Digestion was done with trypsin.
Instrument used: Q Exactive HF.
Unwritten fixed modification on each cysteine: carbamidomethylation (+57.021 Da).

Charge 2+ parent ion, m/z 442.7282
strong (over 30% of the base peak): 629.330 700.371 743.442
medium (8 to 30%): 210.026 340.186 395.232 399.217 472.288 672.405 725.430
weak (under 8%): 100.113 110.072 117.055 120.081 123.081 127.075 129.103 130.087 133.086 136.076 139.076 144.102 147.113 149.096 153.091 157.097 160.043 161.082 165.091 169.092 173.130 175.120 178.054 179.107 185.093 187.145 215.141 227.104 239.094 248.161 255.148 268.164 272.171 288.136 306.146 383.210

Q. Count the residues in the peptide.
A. Peptide length = 8 residues.

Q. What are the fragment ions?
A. y1+ = 147.11, y2+ = 248.16, y3+ = 395.23, y5+ = 629.33, y6+ = 700.37, y7++ = 399.22, b2+ = 185.09, y1-H2O+ = 129.10, y1-NH3+ = 130.09, a2+ = 157.10, int ASF-H2O = 288.14, int ASF = 306.15, imm(F) = 120.08

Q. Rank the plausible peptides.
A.
- SPASFFTK	near certain, 99%

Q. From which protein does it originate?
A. Putative ABC transporter (CrMRP2, Q50JT7), residues 1384 to 1391.

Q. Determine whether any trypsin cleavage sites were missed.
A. No missed sites.

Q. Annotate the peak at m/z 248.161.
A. The annotation at m/z 248.161 is y2+, which stands for the last 2 residues (TK), charge 1+.

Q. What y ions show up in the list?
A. y1, y2, y3, y5, y6 and y7.